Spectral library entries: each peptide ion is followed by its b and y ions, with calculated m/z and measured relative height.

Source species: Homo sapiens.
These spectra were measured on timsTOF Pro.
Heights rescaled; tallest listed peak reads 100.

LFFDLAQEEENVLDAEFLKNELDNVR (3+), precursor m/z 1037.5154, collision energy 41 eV
	261.160|95 b2
	523.255|41 b4
	636.339|57 b5
	707.376|70 b6
	724.381|100 y12(2+)
	781.894|54 y13(2+)
	835.435|20 b7
	859.427|60 y7
	964.477|41 b8
	1074.034|81 y18(2+)
	1100.606|16 y9
	1138.556|71 y19(2+)
	1238.104|49 y21(2+)
	1362.158|7 b23(2+)

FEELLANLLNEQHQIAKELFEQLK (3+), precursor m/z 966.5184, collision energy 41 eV
	277.118|100 b2
	406.161|72 b3
	519.245|63 b4
	632.329|81 b5
	703.366|81 b6
	817.409|45 b7
	927.989|92 y15(2+)
	984.531|58 y16(2+)
	996.531|48 b17(2+)
	1041.073|78 y17(2+)
	1098.095|79 y18(2+)
	1133.613|70 y19(2+)
	1190.155|96 y20(2+)
	1191.129|67 b20(2+)
	1246.697|50 y21(2+)
	1311.219|8 y22(2+)

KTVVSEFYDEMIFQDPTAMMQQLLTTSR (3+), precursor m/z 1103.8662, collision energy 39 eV
	363.199|62 y3
	428.287|47 b4
	464.246|50 y4
	577.330|43 y5
	665.305|51 b11(2+)
	690.414|35 y6
	739.379|57 y13(2+)
	796.892|51 y14(2+)
	818.473|79 y7
	859.411|75 b14(2+)
	860.921|87 y15(2+)
	934.456|75 y16(2+)
	946.532|44 y8
	990.998|65 y17(2+)
	1015.974|55 b17(2+)
	1051.493|80 b18(2+)
	1056.518|7 y18(2+)
	1077.572|48 y9
	1117.013|67 b19(2+)
	1178.553|70 y20(2+)
	1198.563|33 b10
	1208.613|100 y10
	1246.563|51 b21(2+)
	1279.650|31 y11
	1329.603|16 b11
	1442.687|38 b12
	1474.200|29 b25(2+)

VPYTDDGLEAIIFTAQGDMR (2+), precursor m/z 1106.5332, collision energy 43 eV
	421.186|100 y3
	576.266|48 b5
	606.266|10 y5
	677.304|44 y6
	778.351|57 y7
	861.399|42 b8
	990.441|25 b9
	1038.504|35 y9
	1174.563|28 b11
	1222.625|51 y11
	1287.647|5 b12
	1434.715|45 b13

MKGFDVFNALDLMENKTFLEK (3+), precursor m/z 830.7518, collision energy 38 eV
	389.239|40 y3
	413.202|76 b7(2+)
	505.742|53 b9(2+)
	536.308|42 y4
	579.260|41 b5
	619.797|72 b11(2+)
	626.834|85 y10(2+)
	637.356|50 y5
	678.328|48 b6
	684.347|73 y11(2+)
	740.889|12 y12(2+)
	765.451|38 y6
	776.408|81 y13(2+)
	825.396|61 b7
	833.429|41 y14(2+)
	879.493|26 y7
	906.964|100 y15(2+)
	939.439|42 b8
	1008.536|45 y8
	1010.476|39 b9
	1014.011|39 y17(2+)
	1087.546|64 y18(2+)
	1116.056|59 y19(2+)
	1139.577|36 y9
	1172.571|76 b20(2+)
	1180.104|64 y20(2+)
	1238.587|9 b11
	1252.661|33 y10

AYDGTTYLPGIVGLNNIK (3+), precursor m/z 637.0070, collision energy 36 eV
	488.283|77 y4
	512.811|72 y10(2+)
	658.388|89 y6
	757.457|100 y7
	772.315|56 b7
	870.541|35 y8
	1024.615|14 y10
	1039.473|37 b10
	1421.731|11 b14

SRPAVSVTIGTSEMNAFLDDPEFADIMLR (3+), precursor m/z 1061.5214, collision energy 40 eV
	288.203|46 y2
	419.243|74 y3
	484.780|100 b10(2+)
	546.281|60 y9(2+)
	697.399|38 b7
	708.861|41 b14(2+)
	717.850|75 y12(2+)
	718.392|40 y6
	765.883|62 b15(2+)
	801.401|73 b16(2+)
	865.460|33 y7
	874.935|59 b17(2+)
	911.531|37 b9
	931.477|6 b18(2+)
	968.552|38 b10
	994.503|38 y8
	1091.555|15 y9
	1206.582|65 y10
	1321.609|33 y11
	1434.693|40 y12

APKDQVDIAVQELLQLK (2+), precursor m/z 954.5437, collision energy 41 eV
	501.340|100 y4
	540.278|46 b5
	754.373|34 b7
	867.457|100 b8
	938.494|59 b9
	970.593|55 y8

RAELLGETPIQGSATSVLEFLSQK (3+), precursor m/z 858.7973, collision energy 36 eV
	275.171|45 y2
	357.188|60 b3
	362.203|83 y3
	435.738|60 b8(2+)
	470.272|36 b4
	475.287|35 y4
	583.356|62 b5
	604.835|74 b11(2+)
	622.356|65 y5
	633.346|92 b12(2+)
	640.378|74 b6
	655.354|38 y12(2+)
	676.862|7 b13(2+)
	712.381|36 b14(2+)
	747.894|79 y14(2+)
	751.398|95 y6
	762.904|98 b15(2+)
	769.420|43 b7
	806.420|56 b16(2+)
	852.962|70 y16(2+)
	864.483|40 y7
	870.468|91 b8
	903.486|8 y17(2+)
	912.497|47 b18(2+)
	963.551|38 y8
	967.521|48 b9
	977.018|60 b19(2+)
	1050.552|100 b20(2+)
	1050.583|16 y9
	1080.605|36 b10
	1151.631|65 y10
	1208.663|33 b11
	1209.642|41 y23(2+)
	1222.668|46 y11
	1309.700|48 y12
	1607.864|7 y15
	1611.834|22 b16

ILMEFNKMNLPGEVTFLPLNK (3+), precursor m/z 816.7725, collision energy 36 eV
	261.156|38 y2
	438.736|8 b7(2+)
	466.284|35 y8(2+)
	471.293|34 y4
	487.258|32 b4
	561.278|34 b9(2+)
	584.377|24 y5
	607.843|100 y11(2+)
	731.445|47 y6
	748.370|37 b6
	832.493|58 y7
	876.465|12 b7
	931.561|24 y8
	981.529|38 y17(2+)
	989.512|16 b17(2+)
	1007.505|9 b8
	1046.051|42 y18(2+)
	1060.604|17 y9
	1111.571|15 y19(2+)
	1117.625|8 y10
	1121.548|25 b9
	1168.113|43 y20(2+)
	1214.678|4 y11
	1234.632|13 b10

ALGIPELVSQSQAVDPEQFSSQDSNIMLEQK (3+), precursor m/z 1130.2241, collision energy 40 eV
	275.171|53 y2
	404.214|63 y3
	517.298|68 y4
	581.329|36 b6
	648.339|56 y5
	694.413|76 b7
	793.482|38 b8
	940.938|68 y16(2+)
	962.498|46 y8
	998.452|94 y17(2+)
	1008.572|25 b10
	1147.534|100 y20(2+)
	1205.583|61 y10
	1292.615|22 y11
	1298.595|68 y23(2+)
	1348.129|69 y24(2+)
	1517.719|68 y27(2+)

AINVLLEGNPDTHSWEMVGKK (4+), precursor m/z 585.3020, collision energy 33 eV
	275.208|36 y2
	332.229|46 y3
	398.240|13 b4
	431.298|61 y4
	511.324|33 b5
	562.338|21 y5
	624.408|26 b6
	691.381|22 y6
	707.843|58 y12(2+)
	793.375|100 y14(2+)
	857.896|50 y15(2+)
	877.460|28 y7
	914.438|46 y16(2+)
	924.515|26 b9
	964.492|12 y8
	1101.551|30 y9